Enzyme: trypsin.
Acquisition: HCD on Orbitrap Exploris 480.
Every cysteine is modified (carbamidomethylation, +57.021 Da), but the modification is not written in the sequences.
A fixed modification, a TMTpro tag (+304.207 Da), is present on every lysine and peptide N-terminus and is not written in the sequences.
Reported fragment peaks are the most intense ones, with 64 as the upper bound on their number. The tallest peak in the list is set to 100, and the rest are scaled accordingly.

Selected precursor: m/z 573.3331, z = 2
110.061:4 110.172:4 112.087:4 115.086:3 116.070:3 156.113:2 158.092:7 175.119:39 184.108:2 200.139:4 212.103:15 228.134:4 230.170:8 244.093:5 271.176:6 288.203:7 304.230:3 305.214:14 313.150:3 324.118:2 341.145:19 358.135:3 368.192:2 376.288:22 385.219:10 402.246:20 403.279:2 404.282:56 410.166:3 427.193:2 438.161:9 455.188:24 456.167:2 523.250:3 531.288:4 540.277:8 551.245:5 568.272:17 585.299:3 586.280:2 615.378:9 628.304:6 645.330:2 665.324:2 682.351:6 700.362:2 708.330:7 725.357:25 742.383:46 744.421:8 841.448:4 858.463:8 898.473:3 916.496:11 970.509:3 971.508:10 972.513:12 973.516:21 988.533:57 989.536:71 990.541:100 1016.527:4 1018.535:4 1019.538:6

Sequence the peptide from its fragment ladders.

Precursor m/z 573.3331 at 2+ works out to 1144.652 Da neutral mass.

Starting from water plus a proton (19.018), the y series reads from the C-terminus:
y1 175.119: +156.101 = R
y2 288.203: +113.084 = L/I
y3 402.246: +114.043 = N
y4 531.288: +129.042 = E
y5 645.330: +114.042 = N
y6 742.383: +97.053 = P
From the end of the y ladder to the whole peptide (MH+): 403.28 = V with the terminal +304.21

b ions, from the N-terminus, starting at a proton (1.007):
b1 404.282: +403.275 = V with the terminal +304.21
b3 615.378: +211.096 = tentatively N + P, order unknown
b4 744.421: +129.043 = E
b5 858.463: +114.042 = N
Final b -> MH+ less water: 269.19 = tentatively L/I + R, order unknown

The peptide assignment is VPNENIR, for which the calculated mass is 1144.653 Da. Caveat: nothing in these steps tells L from I.

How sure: 99%
Peak assignments: 112.087 = imm R-NH3, 158.092 = y(1)-NH3, 175.119 = y(1), 271.176 = y(2)-NH3, 288.203 = y(2), 305.214 = cleaved tag, 341.145 = PNE internal, 358.135 = NEN internal, 376.288 = a(1), 385.219 = y(3)-NH3, 402.246 = y(3), 404.282 = b(1), 455.188 = PNEN internal, 531.288 = y(4), 568.272 = PNENI internal, 615.378 = b(3), 628.304 = y(5)-NH3, 645.330 = y(5), 725.357 = y(6)-NH3, 742.383 = y(6), 744.421 = b(4), 858.463 = b(5)